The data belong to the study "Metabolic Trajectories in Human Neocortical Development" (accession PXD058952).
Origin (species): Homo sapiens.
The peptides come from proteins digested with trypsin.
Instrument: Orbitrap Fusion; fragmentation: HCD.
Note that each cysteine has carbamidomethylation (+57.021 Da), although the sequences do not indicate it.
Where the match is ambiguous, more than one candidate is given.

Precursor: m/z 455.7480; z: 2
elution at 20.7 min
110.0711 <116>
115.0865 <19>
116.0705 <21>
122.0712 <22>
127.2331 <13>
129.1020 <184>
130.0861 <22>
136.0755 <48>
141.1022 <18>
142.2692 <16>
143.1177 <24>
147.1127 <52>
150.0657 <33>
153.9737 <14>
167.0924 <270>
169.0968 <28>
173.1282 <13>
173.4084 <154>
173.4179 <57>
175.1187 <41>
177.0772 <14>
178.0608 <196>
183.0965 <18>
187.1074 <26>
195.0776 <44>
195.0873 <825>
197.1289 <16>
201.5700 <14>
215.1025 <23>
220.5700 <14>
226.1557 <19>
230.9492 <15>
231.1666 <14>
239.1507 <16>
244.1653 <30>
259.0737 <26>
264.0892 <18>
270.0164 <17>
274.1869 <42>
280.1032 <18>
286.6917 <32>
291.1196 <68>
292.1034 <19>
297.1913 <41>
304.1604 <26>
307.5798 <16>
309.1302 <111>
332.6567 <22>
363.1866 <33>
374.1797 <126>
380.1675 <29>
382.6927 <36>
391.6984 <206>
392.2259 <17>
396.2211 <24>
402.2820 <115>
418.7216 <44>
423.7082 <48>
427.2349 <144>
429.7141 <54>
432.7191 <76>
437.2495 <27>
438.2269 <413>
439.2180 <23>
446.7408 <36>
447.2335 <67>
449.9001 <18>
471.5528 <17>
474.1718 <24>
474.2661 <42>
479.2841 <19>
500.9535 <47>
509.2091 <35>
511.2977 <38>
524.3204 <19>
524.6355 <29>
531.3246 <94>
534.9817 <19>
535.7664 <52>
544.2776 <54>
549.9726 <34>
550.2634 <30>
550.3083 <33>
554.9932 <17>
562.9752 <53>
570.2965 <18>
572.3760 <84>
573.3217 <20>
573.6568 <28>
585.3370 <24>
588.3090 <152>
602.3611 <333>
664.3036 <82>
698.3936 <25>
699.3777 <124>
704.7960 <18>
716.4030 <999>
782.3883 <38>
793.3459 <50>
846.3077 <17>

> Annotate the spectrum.
y1 = 147.11, y3 = 402.28, y4 = 531.32, y5 = 602.36, y6 = 716.40, y7++ = 427.23, b2 = 195.09, b3 = 309.13, b4 = 380.17, b5 = 509.21, b7++ = 382.69, y1-H2O = 129.10, y1-NH3 = 130.09, y5-NH3 = 585.34, y6-H2O = 698.39, y6-NH3 = 699.38, y7-NH3++ = 418.72, b2-H2O = 177.08, b3-H2O = 291.12, b3-NH3 = 292.10, b7-NH3++ = 374.18, a2 = 167.09, p-H2O++ = 446.74, p-NH3++ = 447.23, imm H = 110.07

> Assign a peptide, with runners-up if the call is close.
GHNAEVRK (confidence 99%)

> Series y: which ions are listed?
y1, y3, y4, y5, y6 and y7.

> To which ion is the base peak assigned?
For m/z 716.4030, the assignment is y6: the last 6 residues (NAEVRK), charge 1+.